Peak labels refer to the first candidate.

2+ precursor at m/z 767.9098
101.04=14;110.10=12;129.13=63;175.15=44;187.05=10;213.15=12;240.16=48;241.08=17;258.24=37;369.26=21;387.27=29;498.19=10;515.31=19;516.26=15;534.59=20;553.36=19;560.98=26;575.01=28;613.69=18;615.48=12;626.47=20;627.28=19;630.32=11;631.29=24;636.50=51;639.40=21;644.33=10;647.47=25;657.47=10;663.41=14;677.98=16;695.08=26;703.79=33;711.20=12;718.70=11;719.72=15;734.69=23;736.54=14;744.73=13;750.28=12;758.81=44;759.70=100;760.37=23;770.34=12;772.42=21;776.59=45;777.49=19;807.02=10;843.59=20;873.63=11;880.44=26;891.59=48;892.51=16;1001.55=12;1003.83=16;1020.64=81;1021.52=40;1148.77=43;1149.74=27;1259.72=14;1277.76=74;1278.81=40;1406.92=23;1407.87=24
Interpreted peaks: y1 (175.15), y5 (647.47), y6 (776.59), y7 (891.59), y8 (1020.64), y9 (1148.77), y10 (1277.76), y10++ (639.40), y11 (1406.92), y11++ (703.79), b2 (258.24), b4 (515.31), b5 (644.33), b8 (1001.55), y10-H2O (1259.72), y11-H2O++ (695.08), b2-H2O (240.16), b3-H2O (369.26), b5-H2O (626.47), b3 or y3 (387.27), y9++ or b9++ (575.01), prec-H2O++ (758.81), y6 isotope (777.49), y7 isotope (892.51), y8 isotope (1021.52), y9 isotope (1149.74), y10 isotope (1278.81), y11 isotope (1407.87)
Likeliest peptide: KEEKEDELFIVR
Assignment confidence: 99%
Chemical formula: C68H111N17O23
Mass error: +0.8 ppm
Share of listed intensity explained: 55%
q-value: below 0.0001
Order not shown by the fragments: F9-V11

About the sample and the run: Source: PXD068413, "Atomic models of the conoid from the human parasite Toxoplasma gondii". Species: Toxoplasma gondii. Isolated conoid preparation run on 12% Bis-Tris SDS-PAGE, lanes cut into three sections and pooled, in-gel trypsin digestion; 2 h gradient on C18 CSH nanocolumn, Orbitrap Eclipse OT-IT-HCD. Digestion enzyme: trypsin. The measurements were made on Orbitrap Eclipse. Fragments were measured at unit resolution, so match them within 0.5 m/z.